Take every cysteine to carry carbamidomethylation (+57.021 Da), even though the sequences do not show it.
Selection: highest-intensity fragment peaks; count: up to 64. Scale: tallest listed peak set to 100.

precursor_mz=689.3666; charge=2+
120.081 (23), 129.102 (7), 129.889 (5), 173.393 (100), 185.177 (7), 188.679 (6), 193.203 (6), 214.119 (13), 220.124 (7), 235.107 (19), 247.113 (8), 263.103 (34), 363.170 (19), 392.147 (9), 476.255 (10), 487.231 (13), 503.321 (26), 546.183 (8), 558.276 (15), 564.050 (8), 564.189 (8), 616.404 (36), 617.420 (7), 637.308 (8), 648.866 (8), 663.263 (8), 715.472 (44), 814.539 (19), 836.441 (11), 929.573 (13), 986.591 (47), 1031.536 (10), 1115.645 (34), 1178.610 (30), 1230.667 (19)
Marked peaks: 503.321 (y5); 616.404 (y6 +I); 715.472 (y7 +V); 814.539 (y8 +V); 929.573 (y9 +D); 986.591 (y10 +G); 1115.645 (y11 +E); 1230.667 (y12 +D); 263.103 (b2 +FD); 392.147 (b3 +E); 564.189 (b5 +GD); 663.263 (b6 +V); 129.102 (y1-18); 546.183 (b5-18); 235.107 (a2); 120.081 (imm. F)
ID: FDEGDVVIGTVVK
Chance of being right: 99%
Alternative assignments: -
Modified residues: none
Molecular formula: C62H100N14O21
Monoisotopic mass: 1376.7187 Da
Error: -0.1 ppm
Matched intensity: 55%
Cleavages seen: 8 of 12
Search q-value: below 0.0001
Observed mass: 1376.719 Da
Peptide ends: one end was not made by the enzyme
Order not fixed by the main ion series: G9-K13

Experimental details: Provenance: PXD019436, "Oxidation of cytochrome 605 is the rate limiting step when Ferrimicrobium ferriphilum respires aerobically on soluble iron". The biological source of the sample is Ferrimicrobium acidiphilum DSM 19497. Sample details: run type: fraction series; strain: DSM 19497; material: cells; fraction: basic reverse phase fraction 07. Enzyme: trypsin. Acquired on Orbitrap Fusion with HCD.